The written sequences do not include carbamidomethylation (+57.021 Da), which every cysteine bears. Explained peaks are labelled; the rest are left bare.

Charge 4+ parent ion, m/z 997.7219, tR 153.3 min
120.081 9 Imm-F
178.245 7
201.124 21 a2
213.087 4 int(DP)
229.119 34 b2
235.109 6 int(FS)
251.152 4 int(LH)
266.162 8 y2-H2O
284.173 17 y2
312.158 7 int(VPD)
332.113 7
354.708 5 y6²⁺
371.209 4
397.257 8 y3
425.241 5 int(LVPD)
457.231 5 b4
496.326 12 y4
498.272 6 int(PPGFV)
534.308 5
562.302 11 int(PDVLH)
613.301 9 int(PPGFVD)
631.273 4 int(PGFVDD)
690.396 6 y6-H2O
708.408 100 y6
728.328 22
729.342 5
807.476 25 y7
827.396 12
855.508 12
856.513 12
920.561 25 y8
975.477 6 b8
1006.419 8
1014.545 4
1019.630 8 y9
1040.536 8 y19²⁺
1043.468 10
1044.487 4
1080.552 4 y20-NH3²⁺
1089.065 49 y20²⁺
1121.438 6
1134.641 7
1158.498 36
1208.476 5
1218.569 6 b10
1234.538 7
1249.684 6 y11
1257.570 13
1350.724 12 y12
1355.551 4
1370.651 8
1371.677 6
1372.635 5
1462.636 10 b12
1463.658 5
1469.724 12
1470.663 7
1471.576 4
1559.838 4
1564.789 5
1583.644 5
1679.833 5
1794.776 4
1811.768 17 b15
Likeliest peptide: VEIDFNKENEEDFSDPPGFVDDVTDDVLVPDVLHK (99%)
Modified residues: none
Elemental formula: C177H263N41O64
Theoretical neutral mass: 3986.8586 Da
Precursor mass error: -0.0 ppm
Explained intensity: 64%
Backbone bonds with an ion: 16 of 34
Source protein: Eukaryotic translation initiation factor 3 subunit B (eif-3.B, Q9XWI6)
Species: Caenorhabditis elegans
Order not shown by the fragments: V1-E2, I3-D4, F5-E8, N9-E10, E11-D12, F13-D15, P17-V23, P30-D31, H34-K35

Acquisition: Sample source (organism): Caenorhabditis elegans. Experimental condition: material: whole body; genotype: wild type; treatment: Pseudomonas lurida MYb11; time: 12 h post L4 (young adult); medium: peptone-free medium plates. The enzyme used for digestion was trypsin. Data were collected with HCD fragmentation on Orbitrap Fusion Lumos.